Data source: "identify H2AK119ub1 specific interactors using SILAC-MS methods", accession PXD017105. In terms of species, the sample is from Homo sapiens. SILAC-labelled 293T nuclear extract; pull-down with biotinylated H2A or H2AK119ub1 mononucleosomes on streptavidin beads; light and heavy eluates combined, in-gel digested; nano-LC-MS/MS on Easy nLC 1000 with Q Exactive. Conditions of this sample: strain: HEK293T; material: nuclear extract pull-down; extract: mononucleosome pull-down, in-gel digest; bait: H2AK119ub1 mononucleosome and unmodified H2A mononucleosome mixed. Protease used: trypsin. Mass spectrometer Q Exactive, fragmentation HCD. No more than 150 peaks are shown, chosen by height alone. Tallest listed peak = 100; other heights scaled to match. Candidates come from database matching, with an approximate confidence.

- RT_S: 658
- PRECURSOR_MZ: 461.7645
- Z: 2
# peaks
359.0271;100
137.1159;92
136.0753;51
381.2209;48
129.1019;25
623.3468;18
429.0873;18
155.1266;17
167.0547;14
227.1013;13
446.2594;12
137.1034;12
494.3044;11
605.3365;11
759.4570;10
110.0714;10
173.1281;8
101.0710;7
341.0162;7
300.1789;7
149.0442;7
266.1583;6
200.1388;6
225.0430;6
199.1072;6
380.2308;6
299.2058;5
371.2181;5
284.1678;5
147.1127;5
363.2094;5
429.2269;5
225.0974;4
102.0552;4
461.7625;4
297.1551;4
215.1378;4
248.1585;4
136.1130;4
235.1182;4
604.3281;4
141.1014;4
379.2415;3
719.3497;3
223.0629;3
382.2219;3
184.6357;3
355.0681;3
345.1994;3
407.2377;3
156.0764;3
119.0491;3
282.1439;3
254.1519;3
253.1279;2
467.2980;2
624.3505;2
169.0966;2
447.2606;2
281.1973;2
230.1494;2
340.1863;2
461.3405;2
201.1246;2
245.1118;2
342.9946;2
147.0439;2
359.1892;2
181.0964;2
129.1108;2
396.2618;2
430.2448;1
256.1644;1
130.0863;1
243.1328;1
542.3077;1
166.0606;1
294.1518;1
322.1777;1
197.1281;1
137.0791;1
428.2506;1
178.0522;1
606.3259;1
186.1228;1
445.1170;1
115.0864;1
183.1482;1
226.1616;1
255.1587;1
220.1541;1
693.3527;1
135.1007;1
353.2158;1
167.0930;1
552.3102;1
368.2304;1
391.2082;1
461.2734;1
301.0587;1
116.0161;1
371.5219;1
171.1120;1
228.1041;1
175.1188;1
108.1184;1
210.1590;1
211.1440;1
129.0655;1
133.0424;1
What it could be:
#1 YK(+8.01)ELPEK(+8.01)	secure
PTMs: a heavy SILAC label on K2 and a heavy SILAC label on K7
Calculated mass: 921.5142 Da
Precursor error: +0.2 ppm
Backbone bonds with an ion: 6 of 6
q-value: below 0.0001
Source protein: Nucleolar transcription factor 1 (UBTF, P17480)
Position in protein: 150-156
Taxon: Homo sapiens
Precursor neutral mass: 921.514 Da
Residues whose order the peaks leave open: none
Ions assigned:
* 137.1159 = y1-H2O
* 136.0753 = immonium Y
* 381.2209 = y3
* 623.3468 = y5
* 155.1266 = y1
* 494.3044 = y4
* 605.3365 = y5-H2O
* 759.4570 = y6
* 300.1789 = b2
* 266.1583 = y2-H2O
* 380.2308 = y6 2+
* 284.1678 = y2
* 363.2094 = y3-H2O
* 102.0552 = immonium E
* 461.7625 = precursor 2+
* 379.2415 = internal K(+8.01)EL
* 382.2219 = y3 isotope
* 624.3505 = y5 isotope
* 340.1863 = internal ELP
* 542.3077 = b4
* 322.1777 = internal ELP-H2O
* 137.0791 = immonium Y isotope
* 606.3259 = y5-NH3